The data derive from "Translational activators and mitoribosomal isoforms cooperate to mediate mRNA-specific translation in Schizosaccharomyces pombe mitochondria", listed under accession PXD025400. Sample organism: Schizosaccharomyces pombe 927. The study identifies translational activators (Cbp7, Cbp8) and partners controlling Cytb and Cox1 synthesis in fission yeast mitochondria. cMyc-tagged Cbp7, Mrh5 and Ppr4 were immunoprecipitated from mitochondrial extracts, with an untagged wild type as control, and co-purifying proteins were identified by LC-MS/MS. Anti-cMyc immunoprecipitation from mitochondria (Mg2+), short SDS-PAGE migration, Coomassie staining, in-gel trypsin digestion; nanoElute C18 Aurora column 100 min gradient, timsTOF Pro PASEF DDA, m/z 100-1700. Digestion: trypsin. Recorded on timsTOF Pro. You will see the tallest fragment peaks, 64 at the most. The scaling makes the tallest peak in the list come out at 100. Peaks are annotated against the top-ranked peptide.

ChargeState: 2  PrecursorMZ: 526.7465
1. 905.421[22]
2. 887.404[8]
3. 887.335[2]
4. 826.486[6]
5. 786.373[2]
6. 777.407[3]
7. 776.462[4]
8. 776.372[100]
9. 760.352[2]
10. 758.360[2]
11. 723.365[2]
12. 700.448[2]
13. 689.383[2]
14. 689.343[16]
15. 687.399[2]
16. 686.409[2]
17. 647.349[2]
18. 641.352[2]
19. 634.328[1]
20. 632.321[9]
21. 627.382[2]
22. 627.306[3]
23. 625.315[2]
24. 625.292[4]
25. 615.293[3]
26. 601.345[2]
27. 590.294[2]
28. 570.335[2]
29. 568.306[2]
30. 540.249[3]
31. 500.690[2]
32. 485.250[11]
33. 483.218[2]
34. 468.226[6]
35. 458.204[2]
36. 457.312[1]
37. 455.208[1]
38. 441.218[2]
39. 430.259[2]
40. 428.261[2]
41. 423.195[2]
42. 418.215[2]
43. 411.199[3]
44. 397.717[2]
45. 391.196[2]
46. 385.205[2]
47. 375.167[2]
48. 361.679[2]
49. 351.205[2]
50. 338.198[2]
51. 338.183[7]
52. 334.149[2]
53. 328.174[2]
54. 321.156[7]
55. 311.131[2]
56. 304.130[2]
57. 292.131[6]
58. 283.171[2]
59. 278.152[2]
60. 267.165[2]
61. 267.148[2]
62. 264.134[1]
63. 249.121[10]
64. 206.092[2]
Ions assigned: 338.183 y2 +YR, 485.250 y3 +F, 632.321 y4 +F, 689.343 y5 +G, 776.372 y6 +S, 905.421 y7 +E, 321.156 y2-17, 468.226 y3-17, 615.293 y4-17, 758.360 y6-18, 887.404 y7-18, 249.121 a2, 292.131 int(SGF)
Top hit: FESGFFYR [99%]
Theoretical neutral mass: 1051.4763 Da
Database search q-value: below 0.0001
From protein: O-glycoside alpha-1,2-mannosyltransferase omh1 (omh1, O60160)
Protein positions: 176-183
Taxon: Schizosaccharomyces pombe
Neutral mass: 1051.478 Da